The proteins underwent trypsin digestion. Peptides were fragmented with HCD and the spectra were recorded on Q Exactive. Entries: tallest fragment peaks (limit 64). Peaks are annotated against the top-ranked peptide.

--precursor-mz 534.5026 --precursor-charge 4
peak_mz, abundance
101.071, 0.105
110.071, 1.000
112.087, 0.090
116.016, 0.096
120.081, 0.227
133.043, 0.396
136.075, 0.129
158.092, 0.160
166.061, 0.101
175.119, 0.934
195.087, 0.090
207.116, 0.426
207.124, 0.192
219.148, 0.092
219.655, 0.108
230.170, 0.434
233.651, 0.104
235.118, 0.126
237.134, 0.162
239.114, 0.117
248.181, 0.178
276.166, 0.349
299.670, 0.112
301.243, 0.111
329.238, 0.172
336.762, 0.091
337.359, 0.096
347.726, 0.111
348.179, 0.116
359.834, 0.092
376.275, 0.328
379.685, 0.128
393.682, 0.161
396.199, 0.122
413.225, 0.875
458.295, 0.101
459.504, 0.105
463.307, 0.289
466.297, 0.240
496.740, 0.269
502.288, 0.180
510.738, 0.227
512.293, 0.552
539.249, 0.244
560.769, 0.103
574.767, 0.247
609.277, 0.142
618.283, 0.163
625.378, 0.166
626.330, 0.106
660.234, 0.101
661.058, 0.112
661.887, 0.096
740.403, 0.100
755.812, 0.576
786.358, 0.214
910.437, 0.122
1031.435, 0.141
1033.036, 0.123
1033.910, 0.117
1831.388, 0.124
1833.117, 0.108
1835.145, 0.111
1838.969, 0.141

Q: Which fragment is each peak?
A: {"y1 +R": 175.119, "y2 +T": 276.166, "y3 +H": 413.225, "y3++": 207.116, "y4 +V": 512.293, "y5 +L": 625.378, "y6 +D": 740.403, "b1 +[TMT6plex]-V": 329.238, "b2 +H": 466.297, "b2++": 233.651, "b3 +C[Carbamidomethyl]": 626.330, "b4 +C[Carbamidomethyl]": 786.358, "b4++": 393.682, "b6++ +PH": 510.738, "b7++ +G": 539.249, "b7+++": 359.834, "b8++ +A": 574.767, "b9++ +S": 618.283, "b11++ +C[Carbamidomethyl]D": 755.812, "y1-NH3": 158.092, "y3-NH3": 396.199, "b9-H2O++": 609.277, "a1": 301.243, "int HG": 195.087, "int PH-CO": 207.124, "int PH": 235.118, "int VH": 237.134, "int HT": 239.114, "immonium H": 110.071, "immonium R-NH3": 112.087, "immonium C(cam)": 133.043, "tag ion": 230.170}

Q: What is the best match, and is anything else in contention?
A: [TMT6plex]-VHC[Carbamidomethyl]C[Carbamidomethyl]PHGASC[Carbamidomethyl]DLVHTR
Est. probability: 99%

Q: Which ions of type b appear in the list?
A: b1, b2, b3, b4, b6, b7, b8, b9 and b11.

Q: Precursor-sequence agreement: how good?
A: The error is -0.4 ppm, given a calculated m/z of 534.5028.

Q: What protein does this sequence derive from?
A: Progranulin (Grn, P28798), residues 161 to 176.